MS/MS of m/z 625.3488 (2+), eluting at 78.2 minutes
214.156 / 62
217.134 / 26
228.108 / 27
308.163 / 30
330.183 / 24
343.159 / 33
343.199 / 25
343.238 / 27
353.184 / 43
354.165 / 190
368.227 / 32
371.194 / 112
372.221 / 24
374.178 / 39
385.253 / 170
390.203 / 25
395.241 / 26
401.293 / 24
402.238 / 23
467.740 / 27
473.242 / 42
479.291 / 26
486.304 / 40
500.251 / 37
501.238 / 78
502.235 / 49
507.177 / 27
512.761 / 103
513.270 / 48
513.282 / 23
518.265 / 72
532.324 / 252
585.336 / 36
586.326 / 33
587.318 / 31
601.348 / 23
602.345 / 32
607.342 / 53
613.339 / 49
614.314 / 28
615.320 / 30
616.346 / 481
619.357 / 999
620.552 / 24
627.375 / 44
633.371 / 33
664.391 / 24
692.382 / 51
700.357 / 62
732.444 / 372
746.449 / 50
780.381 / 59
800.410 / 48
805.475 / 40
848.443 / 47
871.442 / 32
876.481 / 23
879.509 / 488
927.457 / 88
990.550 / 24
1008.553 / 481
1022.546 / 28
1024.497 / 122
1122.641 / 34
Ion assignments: 385.25 is y3 +PIR | 532.32 is y4 +F | 619.36 is y5 +S | 732.44 is y6 +I | 879.51 is y7 +F | 1008.55 is y8 +E | 371.19 is b3 +QLE | 518.27 is b4 +F | 368.23 is y3-NH3 | 601.35 is y5-H2O | 990.55 is y8-H2O | 353.18 is b3-H2O | 354.17 is b3-NH3 | 500.25 is b4-H2O | 501.24 is b4-NH3 | 613.34 is b5-H2O | 614.31 is b5-NH3 | 214.16 is a2 | 343.20 is a3 | 616.35 is p-H2O^2 | 390.20 is internal-LEF
Suggested sequence: QLEFISFPIR
Confidence: 0.99
Not ruled out: nothing close
Elemental formula: C60H92N14O15; Bond coverage: 6 of 9; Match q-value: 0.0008; Neutral mass: 1248.683 Da; Residues the ladder does not order: Q1-L2, P8-R10

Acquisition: Sample from Adineta vaga. The sample: material: whole animal soluble protein extract. Protein digestion was performed with trypsin. Measurements were performed with timsTOF Pro as the instrument.